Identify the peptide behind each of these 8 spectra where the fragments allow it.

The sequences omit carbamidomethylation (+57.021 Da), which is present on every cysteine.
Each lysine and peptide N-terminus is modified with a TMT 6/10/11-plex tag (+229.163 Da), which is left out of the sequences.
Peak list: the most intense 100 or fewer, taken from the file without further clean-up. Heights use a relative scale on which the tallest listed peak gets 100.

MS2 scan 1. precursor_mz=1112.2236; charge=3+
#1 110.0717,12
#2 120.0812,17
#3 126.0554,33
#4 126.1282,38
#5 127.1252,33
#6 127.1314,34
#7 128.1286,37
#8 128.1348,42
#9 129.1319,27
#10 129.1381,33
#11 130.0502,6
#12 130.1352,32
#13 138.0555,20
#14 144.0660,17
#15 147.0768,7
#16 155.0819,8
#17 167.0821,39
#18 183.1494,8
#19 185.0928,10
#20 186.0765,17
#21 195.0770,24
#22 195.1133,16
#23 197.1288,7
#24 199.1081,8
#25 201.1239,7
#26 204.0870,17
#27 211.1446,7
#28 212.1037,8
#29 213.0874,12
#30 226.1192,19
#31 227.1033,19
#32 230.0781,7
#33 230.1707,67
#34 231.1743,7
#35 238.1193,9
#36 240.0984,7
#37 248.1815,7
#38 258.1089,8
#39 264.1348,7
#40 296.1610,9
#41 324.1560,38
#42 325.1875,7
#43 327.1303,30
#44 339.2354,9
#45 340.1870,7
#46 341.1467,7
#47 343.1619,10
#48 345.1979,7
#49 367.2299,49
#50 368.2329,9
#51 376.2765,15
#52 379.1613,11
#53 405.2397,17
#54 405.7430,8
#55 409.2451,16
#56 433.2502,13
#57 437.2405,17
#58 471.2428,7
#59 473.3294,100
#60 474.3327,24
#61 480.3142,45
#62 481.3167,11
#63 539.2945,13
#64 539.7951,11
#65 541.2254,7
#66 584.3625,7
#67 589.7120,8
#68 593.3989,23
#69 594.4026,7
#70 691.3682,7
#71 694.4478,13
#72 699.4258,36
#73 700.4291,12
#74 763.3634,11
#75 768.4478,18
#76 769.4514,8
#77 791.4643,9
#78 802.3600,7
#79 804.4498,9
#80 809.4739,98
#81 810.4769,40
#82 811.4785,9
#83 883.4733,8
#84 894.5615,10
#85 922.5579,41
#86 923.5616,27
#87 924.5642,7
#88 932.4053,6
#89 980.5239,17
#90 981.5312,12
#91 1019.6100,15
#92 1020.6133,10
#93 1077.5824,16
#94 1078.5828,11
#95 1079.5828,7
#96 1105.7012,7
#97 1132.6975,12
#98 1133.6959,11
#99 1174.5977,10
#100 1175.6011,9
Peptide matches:
#1 HLLTDLPLPPELPGGDPS[+79.9663]PPDS[+79.9663]PEPK as its M+1 isotope (99%)
Explained peaks: {"110.0717": "immonium H", "126.1282": "tag reporter", "127.1252": "tag reporter", "127.1314": "tag reporter", "128.1286": "tag reporter", "128.1348": "tag reporter", "129.1319": "tag reporter", "129.1381": "tag reporter", "130.1352": "tag reporter", "155.0819": "int(PG)", "183.1494": "int(LP-CO)", "185.0928": "int(DP-CO)", "195.1133": "int(PP)", "199.1081": "int(PE-CO)", "211.1446": "int(LP)", "212.1037": "int(PGG)", "213.0874": "int(DP)", "227.1033": "int(PE)", "230.0781": "int(GGD)", "230.1707": "cleaved tag", "231.1743": "cleaved tag iso1", "324.1560": "int(PPE)", "325.1875": "int(LPGG)", "327.1303": "int(PGGD)", "339.2354": "a1", "340.1870": "int(PEL)", "367.2299": "b1", "368.2329": "b1 iso1", "376.2765": "y1", "405.2397": "b5++", "405.7430": "b5++ iso1", "437.2405": "int(LPPE)", "473.3294": "y2", "474.3327": "y2 iso1", "480.3142": "b2", "481.3167": "b2 iso1", "539.2945": "y8-H3PO4++", "539.7951": "y8-H3PO4++ iso1", "584.3625": "y3-H2O", "593.3989": "b3", "594.4026": "b3 iso1", "694.4478": "b4", "699.4258": "y4", "700.4291": "y4 iso1", "768.4478": "y5-H3PO4", "769.4514": "y5-H3PO4 iso1", "791.4643": "b5-H2O", "809.4739": "b5", "810.4769": "b5 iso1", "811.4785": "b5 iso2", "883.4733": "y6-H3PO4", "894.5615": "a6", "922.5579": "b6", "923.5616": "b6 iso1", "924.5642": "b6 iso2", "980.5239": "y7-H3PO4", "981.5312": "y7-H3PO4 iso1", "1019.6100": "b7", "1020.6133": "b7 iso1", "1077.5824": "y8-H3PO4", "1078.5828": "y8-H3PO4 iso1", "1079.5828": "y8-H3PO4 iso2", "1132.6975": "b8", "1133.6959": "b8 iso1"}

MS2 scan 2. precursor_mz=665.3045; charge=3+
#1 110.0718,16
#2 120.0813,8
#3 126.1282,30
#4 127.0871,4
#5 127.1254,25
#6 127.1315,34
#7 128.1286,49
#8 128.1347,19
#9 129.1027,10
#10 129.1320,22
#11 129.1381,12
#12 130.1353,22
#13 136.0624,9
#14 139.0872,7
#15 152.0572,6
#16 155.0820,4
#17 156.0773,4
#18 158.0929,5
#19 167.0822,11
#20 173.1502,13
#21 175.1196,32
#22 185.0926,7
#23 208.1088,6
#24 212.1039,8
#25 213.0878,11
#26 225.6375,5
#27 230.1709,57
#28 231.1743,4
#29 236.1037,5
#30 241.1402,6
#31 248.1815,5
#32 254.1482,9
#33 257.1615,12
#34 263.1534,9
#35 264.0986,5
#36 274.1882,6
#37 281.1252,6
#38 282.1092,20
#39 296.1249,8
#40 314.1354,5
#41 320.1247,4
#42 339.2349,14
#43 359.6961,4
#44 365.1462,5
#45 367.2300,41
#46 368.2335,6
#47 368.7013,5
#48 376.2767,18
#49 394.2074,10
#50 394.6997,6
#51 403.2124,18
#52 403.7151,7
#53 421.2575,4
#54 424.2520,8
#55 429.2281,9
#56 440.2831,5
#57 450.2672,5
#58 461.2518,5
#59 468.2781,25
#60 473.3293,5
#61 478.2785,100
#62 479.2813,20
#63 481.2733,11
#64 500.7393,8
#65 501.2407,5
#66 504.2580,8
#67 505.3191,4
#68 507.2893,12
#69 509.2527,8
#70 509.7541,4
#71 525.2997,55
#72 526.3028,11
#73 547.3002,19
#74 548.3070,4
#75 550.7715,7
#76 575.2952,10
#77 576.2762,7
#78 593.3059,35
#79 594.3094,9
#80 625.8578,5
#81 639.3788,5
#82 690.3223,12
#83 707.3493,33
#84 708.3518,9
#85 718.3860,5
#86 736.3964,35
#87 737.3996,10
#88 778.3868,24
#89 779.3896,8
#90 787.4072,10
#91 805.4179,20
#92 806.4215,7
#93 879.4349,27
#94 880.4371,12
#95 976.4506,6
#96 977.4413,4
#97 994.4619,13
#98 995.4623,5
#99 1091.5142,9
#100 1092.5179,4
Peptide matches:
#1 HTGPNS[+79.9663]PDTANDGFVR (99%)
Explained peaks: {"110.0718": "immonium H", "120.0813": "immonium F", "126.1282": "tag reporter", "127.0871": "int(GP-CO)", "127.1254": "tag reporter", "127.1315": "tag reporter", "128.1286": "tag reporter", "128.1347": "tag reporter", "129.1320": "tag reporter", "129.1381": "tag reporter", "130.1353": "tag reporter", "155.0820": "int(GP)", "158.0929": "y1-NH3", "175.1196": "y1", "185.0926": "int(PD-CO)", "212.1039": "int(PN)", "213.0878": "int(PD)", "225.6375": "b2-H2O++", "230.1709": "cleaved tag", "231.1743": "cleaved tag iso1", "254.1482": "b3-H2O++", "257.1615": "y2-NH3", "263.1534": "b3++", "274.1882": "y2", "296.1249": "int(PDT-H2O)", "314.1354": "int(PDT)", "320.1247": "int(DGF)", "339.2349": "a1", "359.6961": "b5-H2O++", "367.2300": "b1", "368.2335": "b1 iso1", "368.7013": "b5++", "403.2124": "b6-H3PO4++", "403.7151": "b6-H3PO4++ iso1", "421.2575": "y3", "440.2831": "a2", "450.2672": "b2-H2O", "461.2518": "y4-NH3", "468.2781": "b2", "478.2785": "y4", "479.2813": "y4 iso1", "507.2893": "b3-H2O", "509.2527": "b8-H3PO4++", "509.7541": "b8-H3PO4++ iso1", "525.2997": "b3", "526.3028": "b3 iso1", "575.2952": "y5-H2O", "576.2762": "y5-NH3", "593.3059": "y5", "594.3094": "y5 iso1", "690.3223": "y6-NH3", "707.3493": "y6", "708.3518": "y6 iso1", "718.3860": "b5-H2O", "736.3964": "b5", "737.3996": "b5 iso1", "778.3868": "y7", "779.3896": "y7 iso1", "805.4179": "b6-H3PO4", "806.4215": "b6-H3PO4 iso1", "879.4349": "y8", "880.4371": "y8 iso1", "976.4506": "y9-H2O", "977.4413": "y9-NH3", "994.4619": "y9", "995.4623": "y9 iso1", "1091.5142": "y10", "1092.5179": "y10 iso1"}

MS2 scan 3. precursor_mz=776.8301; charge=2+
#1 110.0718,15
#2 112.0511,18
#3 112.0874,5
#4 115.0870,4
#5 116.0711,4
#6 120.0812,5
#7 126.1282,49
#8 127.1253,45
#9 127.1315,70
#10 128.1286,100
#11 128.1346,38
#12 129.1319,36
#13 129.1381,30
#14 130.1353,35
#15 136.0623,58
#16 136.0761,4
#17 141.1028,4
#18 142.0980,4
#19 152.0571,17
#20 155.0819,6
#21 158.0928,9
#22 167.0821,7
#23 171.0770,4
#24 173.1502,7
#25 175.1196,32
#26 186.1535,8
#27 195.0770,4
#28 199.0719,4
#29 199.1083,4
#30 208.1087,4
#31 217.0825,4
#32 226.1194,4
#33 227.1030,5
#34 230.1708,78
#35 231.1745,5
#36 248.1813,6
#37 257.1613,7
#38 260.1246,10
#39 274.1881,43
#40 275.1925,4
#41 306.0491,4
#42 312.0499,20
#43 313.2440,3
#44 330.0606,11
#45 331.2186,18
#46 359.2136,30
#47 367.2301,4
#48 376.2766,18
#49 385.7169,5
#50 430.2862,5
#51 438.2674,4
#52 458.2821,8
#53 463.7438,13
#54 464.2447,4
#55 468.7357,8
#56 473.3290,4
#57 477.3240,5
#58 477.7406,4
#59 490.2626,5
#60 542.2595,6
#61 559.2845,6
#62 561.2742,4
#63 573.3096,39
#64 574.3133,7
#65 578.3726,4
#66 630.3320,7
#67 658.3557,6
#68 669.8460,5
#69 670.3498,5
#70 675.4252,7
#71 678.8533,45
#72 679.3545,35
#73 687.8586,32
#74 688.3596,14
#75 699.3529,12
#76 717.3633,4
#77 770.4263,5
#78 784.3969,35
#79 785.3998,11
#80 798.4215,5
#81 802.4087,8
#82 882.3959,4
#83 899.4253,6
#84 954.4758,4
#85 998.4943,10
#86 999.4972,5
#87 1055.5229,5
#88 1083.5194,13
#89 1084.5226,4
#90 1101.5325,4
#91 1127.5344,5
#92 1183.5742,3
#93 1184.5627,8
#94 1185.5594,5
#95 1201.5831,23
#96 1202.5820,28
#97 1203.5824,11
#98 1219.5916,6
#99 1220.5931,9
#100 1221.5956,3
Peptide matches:
#1 EVDGS[+79.9663]VS[+79.9663]SEVR (95%)
Explained peaks: {"112.0874": "immonium R-NH3", "126.1282": "tag reporter", "127.1253": "tag reporter", "127.1315": "tag reporter", "128.1286": "tag reporter", "128.1346": "tag reporter", "129.1319": "tag reporter", "129.1381": "tag reporter", "130.1353": "tag reporter", "158.0928": "y1-NH3", "175.1196": "y1", "230.1708": "cleaved tag", "231.1745": "cleaved tag iso1", "257.1613": "y2-NH3", "274.1881": "y2", "275.1925": "y2 iso1", "331.2186": "a1", "359.2136": "b1", "430.2862": "a2", "458.2821": "b2", "490.2626": "y4", "559.2845": "y5-H3PO4", "573.3096": "b3", "574.3133": "b3 iso1", "630.3320": "b4", "658.3557": "y6-H3PO4", "699.3529": "b5-H3PO4", "798.4215": "b6-H3PO4"}

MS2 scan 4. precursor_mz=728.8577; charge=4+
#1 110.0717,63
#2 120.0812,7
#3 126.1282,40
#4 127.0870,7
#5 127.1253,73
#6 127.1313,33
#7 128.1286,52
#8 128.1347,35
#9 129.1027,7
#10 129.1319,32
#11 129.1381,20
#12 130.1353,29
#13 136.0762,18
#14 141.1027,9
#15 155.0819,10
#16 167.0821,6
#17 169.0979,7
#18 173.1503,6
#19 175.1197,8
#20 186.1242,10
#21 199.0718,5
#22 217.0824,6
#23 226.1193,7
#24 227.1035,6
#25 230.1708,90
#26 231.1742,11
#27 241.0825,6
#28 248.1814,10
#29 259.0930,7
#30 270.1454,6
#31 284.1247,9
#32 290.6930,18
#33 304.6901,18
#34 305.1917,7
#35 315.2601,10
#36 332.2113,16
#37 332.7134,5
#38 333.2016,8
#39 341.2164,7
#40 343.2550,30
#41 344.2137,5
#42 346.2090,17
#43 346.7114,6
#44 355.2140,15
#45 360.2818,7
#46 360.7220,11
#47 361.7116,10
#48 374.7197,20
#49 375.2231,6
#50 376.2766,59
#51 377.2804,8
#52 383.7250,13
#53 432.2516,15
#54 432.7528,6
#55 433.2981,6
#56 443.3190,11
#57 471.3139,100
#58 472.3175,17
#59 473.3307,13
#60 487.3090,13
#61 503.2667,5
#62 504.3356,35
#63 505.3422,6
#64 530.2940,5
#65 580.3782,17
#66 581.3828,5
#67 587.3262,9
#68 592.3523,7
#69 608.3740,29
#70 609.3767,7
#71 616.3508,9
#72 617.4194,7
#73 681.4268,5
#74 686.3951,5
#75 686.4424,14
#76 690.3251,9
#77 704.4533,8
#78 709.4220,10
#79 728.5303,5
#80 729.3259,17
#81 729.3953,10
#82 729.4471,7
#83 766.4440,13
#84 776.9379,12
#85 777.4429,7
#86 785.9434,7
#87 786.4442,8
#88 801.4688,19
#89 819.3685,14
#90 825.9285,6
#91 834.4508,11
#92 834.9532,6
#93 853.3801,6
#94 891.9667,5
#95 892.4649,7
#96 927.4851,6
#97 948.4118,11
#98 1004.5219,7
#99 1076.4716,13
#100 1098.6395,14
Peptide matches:
#1 LQHTGPADDGATRS[+79.9663]PSIDS[+79.9663]IQK (80%)
#2 LQHTGPADDGAT[+79.9663]RSPSIDS[+79.9663]IQK (5%)
#3 LQHTGPADDGATRS[+79.9663]PS[+79.9663]IDSIQK (5%)
Explained peaks (best match): {"110.0717": "immonium H", "126.1282": "tag reporter", "127.0870": "int(GP-CO)", "127.1253": "tag reporter", "127.1313": "tag reporter", "128.1286": "tag reporter", "128.1347": "tag reporter", "129.1319": "tag reporter", "129.1381": "tag reporter", "130.1353": "tag reporter", "141.1027": "int(PA-CO)", "155.0819": "int(GP)", "169.0979": "int(PA)", "226.1193": "int(GPA)", "230.1708": "cleaved tag", "231.1742": "cleaved tag iso1", "284.1247": "int(PAD)", "304.6901": "b3++", "305.1917": "b3++ iso1", "315.2601": "a1", "343.2550": "b1", "346.2090": "b4-H2O++", "346.7114": "b4-H2O++ iso1", "355.2140": "b4++", "374.7197": "b5-H2O++", "375.2231": "b5-H2O++ iso1", "376.2766": "y1", "377.2804": "y1 iso1", "383.7250": "b5++", "432.2516": "b6++", "432.7528": "b6++ iso1", "443.3190": "a2", "471.3139": "b2", "472.3175": "b2 iso1", "487.3090": "y2-NH3", "504.3356": "y2", "505.3422": "y2 iso1", "580.3782": "a3", "581.3828": "a3 iso1", "608.3740": "b3", "609.3767": "b3 iso1", "617.4194": "y3", "681.4268": "a4", "686.4424": "y4-H3PO4", "709.4220": "b4", "766.4440": "b5", "801.4688": "y5-H3PO4", "825.9285": "y13-H3PO4++", "1098.6395": "y8-H3PO4"}

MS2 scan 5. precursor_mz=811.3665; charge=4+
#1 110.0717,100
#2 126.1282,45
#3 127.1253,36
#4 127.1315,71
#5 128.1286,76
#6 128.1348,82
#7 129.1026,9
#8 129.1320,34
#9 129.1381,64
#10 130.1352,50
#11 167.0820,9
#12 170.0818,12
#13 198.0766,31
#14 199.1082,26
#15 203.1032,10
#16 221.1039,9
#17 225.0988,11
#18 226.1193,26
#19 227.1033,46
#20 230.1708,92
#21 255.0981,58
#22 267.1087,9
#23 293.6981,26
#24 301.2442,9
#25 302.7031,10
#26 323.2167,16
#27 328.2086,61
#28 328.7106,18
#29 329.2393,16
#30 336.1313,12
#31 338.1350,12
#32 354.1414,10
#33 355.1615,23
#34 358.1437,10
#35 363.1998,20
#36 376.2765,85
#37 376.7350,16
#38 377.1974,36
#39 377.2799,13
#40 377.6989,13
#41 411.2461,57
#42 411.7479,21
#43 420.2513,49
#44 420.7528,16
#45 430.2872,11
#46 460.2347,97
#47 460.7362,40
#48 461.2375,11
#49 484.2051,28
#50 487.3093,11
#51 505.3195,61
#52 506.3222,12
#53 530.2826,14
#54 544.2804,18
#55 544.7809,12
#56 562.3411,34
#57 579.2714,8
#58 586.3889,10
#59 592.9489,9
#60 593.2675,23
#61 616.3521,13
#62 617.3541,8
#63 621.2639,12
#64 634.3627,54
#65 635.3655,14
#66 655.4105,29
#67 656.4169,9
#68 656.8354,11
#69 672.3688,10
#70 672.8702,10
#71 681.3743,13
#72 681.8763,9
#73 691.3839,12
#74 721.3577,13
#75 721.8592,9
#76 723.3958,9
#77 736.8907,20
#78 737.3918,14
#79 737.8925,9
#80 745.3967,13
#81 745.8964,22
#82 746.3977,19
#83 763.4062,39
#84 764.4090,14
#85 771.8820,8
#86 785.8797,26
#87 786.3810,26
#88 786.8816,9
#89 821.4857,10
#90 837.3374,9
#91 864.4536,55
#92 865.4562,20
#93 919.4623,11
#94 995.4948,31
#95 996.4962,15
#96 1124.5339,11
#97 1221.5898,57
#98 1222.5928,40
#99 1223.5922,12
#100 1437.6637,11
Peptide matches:
#1 VTRS[+79.9663]PS[+79.9663]PAPQEEHSEPEMTEEEK (98%)
Explained peaks: {"110.0717": "immonium H", "126.1282": "tag reporter", "127.1253": "tag reporter", "127.1315": "tag reporter", "128.1286": "tag reporter", "128.1348": "tag reporter", "129.1320": "tag reporter", "129.1381": "tag reporter", "130.1352": "tag reporter", "199.1082": "int(EP-CO)", "225.0988": "int(HS)", "226.1193": "int(PQ)", "227.1033": "int(EP)", "230.1708": "cleaved tag", "267.1087": "int(EH)", "293.6981": "b3++", "301.2442": "a1", "328.2086": "b4-H3PO4++", "328.7106": "b4-H3PO4++ iso1", "329.2393": "b1", "336.1313": "int(EHS-H2O)", "354.1414": "int(EHS)", "355.1615": "int(PQE)", "358.1437": "int(PEM)", "376.2765": "y1", "376.7350": "b5-H3PO4++", "377.1974": "b4++", "377.2799": "y1 iso1", "377.6989": "b4++ iso1", "430.2872": "b2", "460.2347": "b6-H3PO4++", "460.7362": "b6-H3PO4++ iso1", "461.2375": "b6-H3PO4++ iso2", "484.2051": "int(PQEE)", "487.3093": "y2-H2O", "505.3195": "y2", "506.3222": "y2 iso1", "544.2804": "b8-H3PO4++", "544.7809": "b8-H3PO4++ iso1", "586.3889": "b3", "593.2675": "b8++", "616.3521": "y3-H2O", "617.3541": "y3-H2O iso1", "621.2639": "int(PQEEH)", "634.3627": "y3", "635.3655": "y3 iso1", "655.4105": "b4-H3PO4", "656.4169": "b4-H3PO4 iso1", "656.8354": "b10-H3PO4++", "721.3577": "b11-H3PO4++", "721.8592": "b11-H3PO4++ iso1", "745.3967": "y4-H2O", "763.4062": "y4", "764.4090": "y4 iso1", "785.8797": "b12-H3PO4++", "786.3810": "b12-H3PO4++ iso1", "786.8816": "b12-H3PO4++ iso2", "864.4536": "y5", "865.4562": "y5 iso1", "919.4623": "b6-H3PO4", "995.4948": "y6", "996.4962": "y6 iso1", "1124.5339": "y7", "1221.5898": "y8", "1222.5928": "y8 iso1", "1223.5922": "y8 iso2", "1437.6637": "y10"}

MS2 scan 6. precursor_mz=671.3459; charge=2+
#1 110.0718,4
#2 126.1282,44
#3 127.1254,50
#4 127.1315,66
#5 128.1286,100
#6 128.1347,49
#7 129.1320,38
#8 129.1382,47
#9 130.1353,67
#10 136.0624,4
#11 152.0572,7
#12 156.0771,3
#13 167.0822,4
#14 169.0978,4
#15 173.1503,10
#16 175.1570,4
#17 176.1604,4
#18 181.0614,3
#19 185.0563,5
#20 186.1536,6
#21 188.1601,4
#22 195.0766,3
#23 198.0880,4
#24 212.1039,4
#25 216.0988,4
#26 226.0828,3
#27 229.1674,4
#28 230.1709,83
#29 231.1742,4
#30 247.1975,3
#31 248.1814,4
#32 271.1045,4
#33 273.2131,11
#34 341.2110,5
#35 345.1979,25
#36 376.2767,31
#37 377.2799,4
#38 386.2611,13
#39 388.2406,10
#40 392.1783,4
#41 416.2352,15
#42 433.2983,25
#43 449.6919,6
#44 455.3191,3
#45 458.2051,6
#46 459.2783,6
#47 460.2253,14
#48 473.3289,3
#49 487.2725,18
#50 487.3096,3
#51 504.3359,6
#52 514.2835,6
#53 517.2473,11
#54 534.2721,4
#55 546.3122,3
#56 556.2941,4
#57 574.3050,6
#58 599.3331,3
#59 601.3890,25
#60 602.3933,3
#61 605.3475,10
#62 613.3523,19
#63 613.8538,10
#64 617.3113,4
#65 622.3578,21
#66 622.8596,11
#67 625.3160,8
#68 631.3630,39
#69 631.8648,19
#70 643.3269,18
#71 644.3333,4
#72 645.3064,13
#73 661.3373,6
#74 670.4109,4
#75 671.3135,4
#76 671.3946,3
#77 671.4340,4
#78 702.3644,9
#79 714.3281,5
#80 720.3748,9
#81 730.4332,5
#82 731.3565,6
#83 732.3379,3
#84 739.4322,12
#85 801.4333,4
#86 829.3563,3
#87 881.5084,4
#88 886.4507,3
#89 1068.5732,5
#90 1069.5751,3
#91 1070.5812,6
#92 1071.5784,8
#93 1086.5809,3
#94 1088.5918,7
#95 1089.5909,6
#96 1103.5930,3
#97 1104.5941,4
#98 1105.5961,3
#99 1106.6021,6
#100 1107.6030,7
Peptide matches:
#1 DAASS[+79.9663]PQK (95%)
Explained peaks: {"126.1282": "tag reporter", "127.1254": "tag reporter", "127.1315": "tag reporter", "128.1286": "tag reporter", "128.1347": "tag reporter", "129.1320": "tag reporter", "129.1382": "tag reporter", "130.1353": "tag reporter", "230.1709": "cleaved tag", "231.1742": "cleaved tag iso1", "345.1979": "b1", "376.2767": "y1", "377.2799": "y1 iso1", "388.2406": "a2", "416.2352": "b2", "459.2783": "a3", "487.2725": "b3", "487.3096": "y2-NH3", "504.3359": "y2", "546.3122": "a4", "556.2941": "b4-H2O", "574.3050": "b4", "601.3890": "y3", "602.3933": "y3 iso1", "622.3578": "parent-H3PO4++", "622.8596": "parent-H3PO4++ iso1", "643.3269": "b5-H3PO4", "644.3333": "b5-H3PO4 iso1"}

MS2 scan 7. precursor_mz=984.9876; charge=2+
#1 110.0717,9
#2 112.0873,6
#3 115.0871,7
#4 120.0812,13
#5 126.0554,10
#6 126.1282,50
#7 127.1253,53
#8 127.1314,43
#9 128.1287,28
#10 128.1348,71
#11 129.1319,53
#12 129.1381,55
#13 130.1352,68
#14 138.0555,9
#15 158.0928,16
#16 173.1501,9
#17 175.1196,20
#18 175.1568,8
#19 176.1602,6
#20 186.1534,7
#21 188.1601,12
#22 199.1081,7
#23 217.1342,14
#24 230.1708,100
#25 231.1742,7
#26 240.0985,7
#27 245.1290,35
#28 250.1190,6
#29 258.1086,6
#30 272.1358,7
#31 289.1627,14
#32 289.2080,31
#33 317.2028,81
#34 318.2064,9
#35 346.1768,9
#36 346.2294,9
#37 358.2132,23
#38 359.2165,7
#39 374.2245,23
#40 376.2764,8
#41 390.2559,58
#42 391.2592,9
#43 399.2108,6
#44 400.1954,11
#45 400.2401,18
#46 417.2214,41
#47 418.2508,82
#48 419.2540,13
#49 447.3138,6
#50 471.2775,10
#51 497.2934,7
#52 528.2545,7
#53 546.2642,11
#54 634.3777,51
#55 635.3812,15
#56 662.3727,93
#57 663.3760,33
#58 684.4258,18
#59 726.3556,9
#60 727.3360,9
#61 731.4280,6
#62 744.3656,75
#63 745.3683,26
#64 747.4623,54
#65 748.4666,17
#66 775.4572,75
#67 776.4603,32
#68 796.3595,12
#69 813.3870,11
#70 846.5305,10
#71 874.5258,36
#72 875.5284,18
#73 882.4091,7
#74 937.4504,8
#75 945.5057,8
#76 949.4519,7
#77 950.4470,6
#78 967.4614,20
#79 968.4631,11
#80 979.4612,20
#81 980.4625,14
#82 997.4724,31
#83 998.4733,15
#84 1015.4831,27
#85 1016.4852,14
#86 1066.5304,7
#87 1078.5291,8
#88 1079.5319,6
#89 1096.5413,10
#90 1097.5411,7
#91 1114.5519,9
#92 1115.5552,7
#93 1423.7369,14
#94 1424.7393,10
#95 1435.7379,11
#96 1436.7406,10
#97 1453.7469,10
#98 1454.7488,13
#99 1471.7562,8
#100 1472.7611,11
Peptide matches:
#1 STPFIVPSS[+79.9663]PTEQGGR (90%)
#2 STPFIVPS[+79.9663]SPTEQGGR (10%)
Explained peaks (best match): {"112.0873": "immonium R-NH3", "120.0812": "immonium F", "126.1282": "tag reporter", "127.1253": "tag reporter", "127.1314": "tag reporter", "128.1287": "tag reporter", "128.1348": "tag reporter", "129.1319": "tag reporter", "129.1381": "tag reporter", "130.1352": "tag reporter", "158.0928": "y1-NH3", "175.1196": "y1", "199.1081": "int(TP)", "217.1342": "int(PF-CO)", "230.1708": "cleaved tag", "231.1742": "cleaved tag iso1", "240.0985": "int(EQ-H2O)", "245.1290": "int(PF)", "258.1086": "int(EQ)", "272.1358": "y3-NH3", "289.1627": "y3", "289.2080": "a1", "317.2028": "b1", "318.2064": "b1 iso1", "346.1768": "int(TPF)", "358.2132": "int(PFI)", "359.2165": "int(PFI) iso1", "390.2559": "a2", "391.2592": "a2 iso1", "399.2108": "y4-H2O", "400.1954": "y4-NH3", "400.2401": "b2-H2O", "417.2214": "y4", "418.2508": "b2", "419.2540": "b2 iso1", "497.2934": "b3-H2O", "528.2545": "y5-H2O", "546.2642": "y5", "634.3777": "a4", "635.3812": "a4 iso1", "662.3727": "b4", "663.3760": "b4 iso1", "726.3556": "y7-H2O", "727.3360": "y7-NH3", "744.3656": "y7", "745.3683": "y7 iso1", "747.4623": "a5", "748.4666": "a5 iso1", "775.4572": "b5", "776.4603": "b5 iso1", "813.3870": "y8-H3PO4", "846.5305": "a6", "874.5258": "b6", "875.5284": "b6 iso1", "997.4724": "y10-H3PO4", "998.4733": "y10-H3PO4 iso1", "1096.5413": "y11-H3PO4", "1097.5411": "y11-H3PO4 iso1", "1453.7469": "y14-H3PO4", "1454.7488": "y14-H3PO4 iso1"}

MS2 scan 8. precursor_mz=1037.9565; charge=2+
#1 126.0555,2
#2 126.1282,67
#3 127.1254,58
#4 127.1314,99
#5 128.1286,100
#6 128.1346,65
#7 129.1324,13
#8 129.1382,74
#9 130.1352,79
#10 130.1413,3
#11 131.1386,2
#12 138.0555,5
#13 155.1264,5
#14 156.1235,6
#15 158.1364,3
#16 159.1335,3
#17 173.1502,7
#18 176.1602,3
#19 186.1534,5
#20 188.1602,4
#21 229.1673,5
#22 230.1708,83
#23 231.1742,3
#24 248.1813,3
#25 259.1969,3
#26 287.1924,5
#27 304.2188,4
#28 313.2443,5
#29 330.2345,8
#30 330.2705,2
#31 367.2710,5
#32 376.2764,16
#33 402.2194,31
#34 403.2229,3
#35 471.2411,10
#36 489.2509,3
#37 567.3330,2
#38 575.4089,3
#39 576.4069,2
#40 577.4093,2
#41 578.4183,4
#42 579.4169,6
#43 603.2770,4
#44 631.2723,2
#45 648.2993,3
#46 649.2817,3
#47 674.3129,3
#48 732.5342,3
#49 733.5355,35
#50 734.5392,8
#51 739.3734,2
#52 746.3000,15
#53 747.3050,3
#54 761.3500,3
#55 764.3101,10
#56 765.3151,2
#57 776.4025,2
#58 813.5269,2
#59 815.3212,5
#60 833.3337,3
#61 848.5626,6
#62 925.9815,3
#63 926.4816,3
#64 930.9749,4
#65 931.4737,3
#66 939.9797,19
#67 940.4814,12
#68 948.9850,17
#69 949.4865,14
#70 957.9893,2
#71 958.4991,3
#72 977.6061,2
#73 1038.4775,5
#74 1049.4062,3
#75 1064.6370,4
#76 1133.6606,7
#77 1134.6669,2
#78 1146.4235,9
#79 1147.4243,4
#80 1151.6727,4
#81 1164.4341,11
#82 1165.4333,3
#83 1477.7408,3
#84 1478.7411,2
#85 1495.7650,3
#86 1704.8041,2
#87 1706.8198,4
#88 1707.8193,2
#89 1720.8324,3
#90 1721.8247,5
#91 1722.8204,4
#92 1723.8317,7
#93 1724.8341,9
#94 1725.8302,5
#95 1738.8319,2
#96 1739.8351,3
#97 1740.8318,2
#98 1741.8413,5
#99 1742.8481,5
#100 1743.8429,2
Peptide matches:
#1 GDS[+79.9663]CDS[+79.9663]SEDKK (75%)
#2 GDS[+79.9663]CDSS[+79.9663]EDKK (25%)
Explained peaks (best match): {"126.1282": "tag reporter", "127.1254": "tag reporter", "127.1314": "tag reporter", "128.1286": "tag reporter", "128.1346": "tag reporter", "129.1324": "tag reporter", "129.1382": "tag reporter", "130.1352": "tag reporter", "130.1413": "tag reporter", "131.1386": "tag reporter", "230.1708": "cleaved tag", "231.1742": "cleaved tag iso1", "259.1969": "a1", "287.1924": "b1", "376.2764": "y1", "402.2194": "b2", "403.2229": "b2 iso1", "471.2411": "b3-H3PO4", "567.3330": "y6-H3PO4++", "631.2723": "b4-H3PO4", "733.5355": "y2", "734.5392": "y2 iso1", "746.3000": "b5-H3PO4", "747.3050": "b5-H3PO4 iso1", "848.5626": "y3", "977.6061": "y4", "1064.6370": "y5", "1133.6606": "y6-H3PO4", "1134.6669": "y6-H3PO4 iso1"}

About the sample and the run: In terms of species, the sample is from Mus musculus. The study examines signaling changes underlying beta-cell dysfunction in obese diabetic db/db mice and their recovery toward a normal phenotype when moved from a hyperglycemic to a euglycemic environment. Pancreatic islets from db/db and wild-type mice were profiled by TMT-based quantitative phosphoproteomics and sialylated N-glycopeptide proteomics.